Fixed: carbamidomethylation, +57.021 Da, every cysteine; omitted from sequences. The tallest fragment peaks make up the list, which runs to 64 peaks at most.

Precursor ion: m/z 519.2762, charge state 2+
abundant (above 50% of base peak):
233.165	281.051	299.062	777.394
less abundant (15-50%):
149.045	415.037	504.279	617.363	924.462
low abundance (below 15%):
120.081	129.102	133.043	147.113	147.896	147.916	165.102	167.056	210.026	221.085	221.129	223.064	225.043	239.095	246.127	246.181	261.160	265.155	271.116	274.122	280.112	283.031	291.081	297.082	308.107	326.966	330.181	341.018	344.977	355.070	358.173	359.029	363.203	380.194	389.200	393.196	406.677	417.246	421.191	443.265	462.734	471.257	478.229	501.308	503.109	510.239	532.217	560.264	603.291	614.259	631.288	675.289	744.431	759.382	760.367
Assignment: LFCLSGNVK
ID confidence: 99%
Modifications: only the fixed ones
Chemical formula: C46H76N12O13S
Matched intensity: 52%
Bond coverage: 7 of 8
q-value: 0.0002
Measured neutral mass: 1036.538 Da
Fragment assignments:
- y1, 147.113
- y2, 246.181
- y4, 417.246
- y5, 504.279
- y6, 617.363
- y7, 777.394
- y7²⁺, 389.200
- y8, 924.462
- y8²⁺, 462.734
- b2, 261.160
- b3, 421.191
- y1-H2O, 129.102
- y7-H2O, 759.382
- y7-NH3, 760.367
- y7-H2O²⁺, 380.194
- b5-H2O, 603.291
- a2, 233.165
- a3, 393.196
- int CL-CO, 246.127
- int CL, 274.122
- int FC-CO, 280.112
- int FC, 308.107
- int SGNV, 358.173
- imm F, 120.081
- imm C(cam), 133.043

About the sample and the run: The biological source of the sample is Dehalococcoides mccartyi CBDB1. Experimental condition: strain: CBDB1; material: cells; medium: carbonate-buffered synthetic medium with acetate, hydrogen and 1,2,3-trichlorobenzene. The digestion used trypsin.